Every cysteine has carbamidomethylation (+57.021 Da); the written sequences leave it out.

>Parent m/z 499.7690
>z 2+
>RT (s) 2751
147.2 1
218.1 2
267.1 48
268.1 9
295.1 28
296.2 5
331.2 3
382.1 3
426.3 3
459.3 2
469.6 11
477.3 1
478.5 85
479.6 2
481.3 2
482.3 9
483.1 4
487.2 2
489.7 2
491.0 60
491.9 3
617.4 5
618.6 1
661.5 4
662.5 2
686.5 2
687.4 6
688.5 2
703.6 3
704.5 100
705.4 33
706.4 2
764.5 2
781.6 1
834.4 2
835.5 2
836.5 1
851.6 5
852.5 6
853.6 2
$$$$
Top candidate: FFSDK[+43.0058]IAK 0.80
Fragment assignments:
mz,ion
147.2,y1
218.1,y2
267.1,a2
295.1,b2
331.2,y3
382.1,b3
426.3,y7++
491.0,precursor-H2O++
617.4,y5
618.6,y5 isotope
687.4,y6-NH3
688.5,y6-NH3 isotope
704.5,y6
705.4,y6 isotope
835.5,b7-NH3
836.5,b7-NH3 isotope
851.6,y7
852.5,b7
853.6,b7 isotope

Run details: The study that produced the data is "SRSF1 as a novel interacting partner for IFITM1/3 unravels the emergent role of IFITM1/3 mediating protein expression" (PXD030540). Biological source: Homo sapiens. Conditions of this sample: strain: SiHa; material: cell lysate streptavidin pull-down eluate; time: 24 h after transfection; extract: streptavidin affinity purification; silac mix: SBP-IFITM1 pull-down vs SBP-empty vector pull-down. Protein digestion was performed with trypsin. Fragmentation: CID; instrument: LTQ Orbitrap Elite. The fragment scans are low resolution (about ±0.5 m/z).